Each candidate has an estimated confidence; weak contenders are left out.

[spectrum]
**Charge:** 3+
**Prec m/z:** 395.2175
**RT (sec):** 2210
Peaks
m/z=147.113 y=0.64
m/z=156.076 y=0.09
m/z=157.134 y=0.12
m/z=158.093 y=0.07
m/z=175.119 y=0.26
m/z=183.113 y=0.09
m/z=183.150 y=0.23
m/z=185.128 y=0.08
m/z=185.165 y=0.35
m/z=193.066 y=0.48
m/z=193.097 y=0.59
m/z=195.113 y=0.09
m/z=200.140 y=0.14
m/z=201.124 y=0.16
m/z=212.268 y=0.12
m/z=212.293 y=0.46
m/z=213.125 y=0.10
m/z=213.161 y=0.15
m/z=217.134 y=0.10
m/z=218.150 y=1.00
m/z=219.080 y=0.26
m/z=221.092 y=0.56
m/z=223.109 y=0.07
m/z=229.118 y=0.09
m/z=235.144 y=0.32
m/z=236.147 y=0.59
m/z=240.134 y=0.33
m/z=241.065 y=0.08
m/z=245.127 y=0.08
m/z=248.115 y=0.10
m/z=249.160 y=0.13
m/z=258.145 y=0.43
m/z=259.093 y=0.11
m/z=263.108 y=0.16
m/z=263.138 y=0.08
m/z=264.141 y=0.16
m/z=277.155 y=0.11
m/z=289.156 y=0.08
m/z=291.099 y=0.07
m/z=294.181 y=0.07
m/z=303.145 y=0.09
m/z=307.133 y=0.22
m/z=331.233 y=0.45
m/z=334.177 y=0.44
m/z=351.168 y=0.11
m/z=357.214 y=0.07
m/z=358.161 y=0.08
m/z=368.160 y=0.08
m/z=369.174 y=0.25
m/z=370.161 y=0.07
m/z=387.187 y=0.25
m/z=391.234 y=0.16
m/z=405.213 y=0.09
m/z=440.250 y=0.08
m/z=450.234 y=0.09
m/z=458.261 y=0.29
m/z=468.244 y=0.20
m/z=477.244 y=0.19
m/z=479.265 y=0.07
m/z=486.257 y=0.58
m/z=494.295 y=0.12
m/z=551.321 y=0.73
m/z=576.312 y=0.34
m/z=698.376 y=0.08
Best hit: KEEVFGYLAK, 0.99
Modified residues: none; Chemical formula: C56H86N12O16; Monoisotopic mass: 1182.6285 Da; Intensity explained: 45%; Cleavages seen: 8 of 9; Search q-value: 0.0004; Protein match: Mediator of RNA polymerase II transcription subunit 12 (MED12, Q93074); Protein's organism: Homo sapiens; Order taken from the database: K1-E2
Explained peaks:
218.150	y2
551.321	y5
147.113	y1
486.257	b4
331.233	y3
334.177	int GYL
258.145	b2
240.134	b2-H2O
458.261	a4
387.187	b3
369.174	b3-H2O
468.244	b4-H2O
201.124	y2-NH3
200.140	y2-H2O
494.295	y4
405.213	int GYLA
358.161	int EEV
368.160	int FGY
698.376	y6
370.161	b3-NH3

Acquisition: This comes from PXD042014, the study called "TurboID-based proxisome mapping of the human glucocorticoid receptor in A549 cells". The origin of the sample is Homo sapiens. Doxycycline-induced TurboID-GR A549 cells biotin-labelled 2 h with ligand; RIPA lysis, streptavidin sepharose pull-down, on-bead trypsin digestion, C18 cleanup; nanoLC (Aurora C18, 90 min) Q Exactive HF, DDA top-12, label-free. Sample conditions: strain: A549; material: cells; extract: streptavidin pull-down of biotinylated proteins. Proteins were digested with trypsin. Fragmentation was carried out by HCD, with Q Exactive HF as the instrument.